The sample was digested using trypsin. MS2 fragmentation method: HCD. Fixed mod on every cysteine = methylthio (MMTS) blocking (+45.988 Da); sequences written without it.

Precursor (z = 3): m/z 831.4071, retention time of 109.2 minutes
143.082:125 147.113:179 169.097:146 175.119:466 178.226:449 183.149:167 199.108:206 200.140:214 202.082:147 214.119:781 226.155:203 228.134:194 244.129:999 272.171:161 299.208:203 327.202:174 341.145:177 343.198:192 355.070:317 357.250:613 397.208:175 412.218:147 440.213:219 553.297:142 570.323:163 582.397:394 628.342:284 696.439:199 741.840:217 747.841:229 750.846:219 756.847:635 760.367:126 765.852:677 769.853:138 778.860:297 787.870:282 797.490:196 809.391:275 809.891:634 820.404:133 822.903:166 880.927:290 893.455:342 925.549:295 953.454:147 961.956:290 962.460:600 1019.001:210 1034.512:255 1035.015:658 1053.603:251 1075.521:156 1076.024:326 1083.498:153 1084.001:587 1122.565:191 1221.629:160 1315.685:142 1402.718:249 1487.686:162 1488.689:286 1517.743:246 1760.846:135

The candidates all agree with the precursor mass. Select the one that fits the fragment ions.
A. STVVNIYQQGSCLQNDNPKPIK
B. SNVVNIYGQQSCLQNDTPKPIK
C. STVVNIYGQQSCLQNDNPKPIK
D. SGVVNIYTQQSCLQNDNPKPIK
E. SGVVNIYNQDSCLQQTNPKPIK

SGVVNIYNQDSCLQQTNPKPIK, choice E. Matched b and y ion counts: 4 for A, 5 for B, 4 for C, 9 for D and 15 for E.

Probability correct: 90%
Fragment matches:
147.11,y1
244.13,b3
327.20,int(VNI)
343.20,b4
357.25,y3
440.21,b5-17
553.30,b6-17
570.32,b6
582.40,y5
696.44,y6
797.49,y7
925.55,y8
953.45,y16-17^2
961.96,y16^2
962.46,y16^2 iso1
1053.60,y9
1075.52,y18^2
1076.02,y18^2 iso1
1315.69,y11
1402.72,y12
1517.74,y13